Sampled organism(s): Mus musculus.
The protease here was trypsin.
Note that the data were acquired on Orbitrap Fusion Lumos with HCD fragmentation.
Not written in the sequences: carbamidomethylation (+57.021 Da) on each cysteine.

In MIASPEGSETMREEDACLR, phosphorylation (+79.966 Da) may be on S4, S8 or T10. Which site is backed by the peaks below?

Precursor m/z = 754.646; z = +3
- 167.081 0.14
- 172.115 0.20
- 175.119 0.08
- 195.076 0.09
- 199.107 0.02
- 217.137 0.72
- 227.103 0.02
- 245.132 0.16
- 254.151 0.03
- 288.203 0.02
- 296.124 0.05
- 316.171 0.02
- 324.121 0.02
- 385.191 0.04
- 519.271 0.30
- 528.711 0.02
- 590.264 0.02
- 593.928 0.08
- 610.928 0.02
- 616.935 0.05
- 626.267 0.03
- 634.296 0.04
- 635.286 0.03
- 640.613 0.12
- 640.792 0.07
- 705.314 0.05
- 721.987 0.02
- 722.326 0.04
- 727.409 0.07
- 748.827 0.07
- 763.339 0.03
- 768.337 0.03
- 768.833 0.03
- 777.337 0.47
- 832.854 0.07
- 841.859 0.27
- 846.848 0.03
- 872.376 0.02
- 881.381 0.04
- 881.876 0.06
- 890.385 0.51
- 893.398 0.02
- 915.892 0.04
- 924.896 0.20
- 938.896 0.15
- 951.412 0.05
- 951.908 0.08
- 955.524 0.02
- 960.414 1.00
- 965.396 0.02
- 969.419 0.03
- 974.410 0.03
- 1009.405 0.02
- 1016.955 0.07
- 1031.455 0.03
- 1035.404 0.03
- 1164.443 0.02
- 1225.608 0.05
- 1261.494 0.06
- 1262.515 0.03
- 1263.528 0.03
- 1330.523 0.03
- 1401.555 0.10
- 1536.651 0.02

The fragment evidence, y13 2+ at 777.337, y14 2+ at 841.859 and y15 2+ at 890.385, agrees with S4 but not with S8. S4, not T10, is consistent with y13 2+ at 777.337, y14 2+ at 841.859 and y15 2+ at 890.385. The peptide is MIAS(ph)PEGSETMREEDACLR, with the modification on S4.

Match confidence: secure
Marked peaks:
mz,ion
175.12,y1
199.11,int(PE-CO)
217.14,a2
227.10,int(PE)
245.13,b2
288.20,y2
316.17,b3
385.19,b4-H3PO4
519.27,y4
590.26,y9 2+
634.30,y5
640.79,y10 2+
705.31,y11 2+
721.99,prec-H3PO4 3+
722.33,prec-H3PO4 3+ M+1
748.83,y12 2+
763.34,y6
768.34,y13-H2O 2+
768.83,y13-H2O 2+ M+1
777.34,y13 2+
832.85,y14-H2O 2+
841.86,y14 2+
881.38,y15-H2O 2+
881.88,y15-NH3 2+
890.39,y15 2+
924.90,y16-H3PO4 2+
960.41,y17-H3PO4 2+
1009.41,y17 2+
1016.96,y18-H3PO4 2+
1031.46,y8-NH3
1035.40,b18-H2O 2+
1536.65,y13-NH3